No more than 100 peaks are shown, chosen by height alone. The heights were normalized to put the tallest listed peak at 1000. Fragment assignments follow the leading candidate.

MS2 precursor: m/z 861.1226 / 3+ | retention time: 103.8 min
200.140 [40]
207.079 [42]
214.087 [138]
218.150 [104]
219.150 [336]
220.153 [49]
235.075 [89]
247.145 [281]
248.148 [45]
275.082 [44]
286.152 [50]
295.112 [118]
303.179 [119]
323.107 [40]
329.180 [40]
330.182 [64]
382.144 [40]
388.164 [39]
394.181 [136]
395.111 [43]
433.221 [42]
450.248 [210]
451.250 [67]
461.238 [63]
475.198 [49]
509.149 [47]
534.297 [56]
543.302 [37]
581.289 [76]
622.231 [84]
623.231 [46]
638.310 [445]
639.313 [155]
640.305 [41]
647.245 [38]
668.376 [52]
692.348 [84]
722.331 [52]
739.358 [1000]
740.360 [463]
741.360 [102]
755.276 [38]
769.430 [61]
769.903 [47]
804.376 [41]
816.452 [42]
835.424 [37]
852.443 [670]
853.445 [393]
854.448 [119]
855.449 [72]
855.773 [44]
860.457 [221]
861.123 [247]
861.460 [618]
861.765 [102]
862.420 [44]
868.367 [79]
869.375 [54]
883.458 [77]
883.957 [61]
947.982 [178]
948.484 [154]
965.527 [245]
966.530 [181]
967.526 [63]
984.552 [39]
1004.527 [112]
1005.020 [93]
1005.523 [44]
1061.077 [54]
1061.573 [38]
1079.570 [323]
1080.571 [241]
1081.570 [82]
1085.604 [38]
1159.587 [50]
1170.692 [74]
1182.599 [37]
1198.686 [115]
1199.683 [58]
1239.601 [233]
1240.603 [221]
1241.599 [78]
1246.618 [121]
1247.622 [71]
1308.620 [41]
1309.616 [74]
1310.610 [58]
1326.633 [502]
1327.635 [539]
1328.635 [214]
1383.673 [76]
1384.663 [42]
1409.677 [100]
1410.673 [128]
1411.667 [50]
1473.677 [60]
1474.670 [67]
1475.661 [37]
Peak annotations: 218.150 (y2); 461.238 (y4); 816.452 (y7); 1159.587 (y10); 1246.618 (y11); 1383.673 (y12); 692.348 (y12++); 984.552 (b8); 1085.604 (b9); 543.302 (b9++); 1198.686 (b10); 668.376 (b11++); 883.458 (b15++); 947.982 (b16++); 1004.527 (b17++); 1061.077 (b18++); 1182.599 (b20++); 200.140 (y2-H2O); 329.180 (y3-H2O); 534.297 (b9-H2O++); 1170.692 (a10); 861.123 (precursor+++); 861.460 (precursor+++ isotope); 883.957 (b15++ isotope); 948.484 (b16++ isotope); 1005.020 (b17++ isotope); 1005.523 (b17++ 2nd isotope); 1061.573 (b18++ isotope); 1199.683 (b10 isotope); 1247.622 (y11 isotope)
Best hit: RKLESELQTLHSDLDELLNEAK
How sure: 0.99
Chemical formula: C110H185N31O40
Calculated mass: 2580.3395 Da
Precursor error: +2.5 ppm
Bonds covered: 10 of 21
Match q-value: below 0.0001
Order taken from the database: R1-Q8, D13-D15, N19-E20, A21-K22
Probably mixed in: VFM(+15.99)SC(+57.02)NLITGMFQR, 2+, precursor 860.41. Ions: 247.145 (b2); 303.179 (y2); 394.181 (b3); 450.248 (y3); 581.289 (y4); 638.310 (y5); 739.358 (y6); 852.443 (y7); 868.367 (b7); 965.527 (y8); 1079.570 (y9); 1239.601 (y10); 1326.633 (y11); 1473.677 (y12)

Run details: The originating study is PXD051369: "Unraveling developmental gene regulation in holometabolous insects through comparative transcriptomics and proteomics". The biological material was derived from Bombyx mori. Experimental condition: material: whole animal; time: pupa, day 3 post-pupation; stage: pupa. Digestion of the proteins employed trypsin. Measured on Orbitrap Exploris 480 (HCD).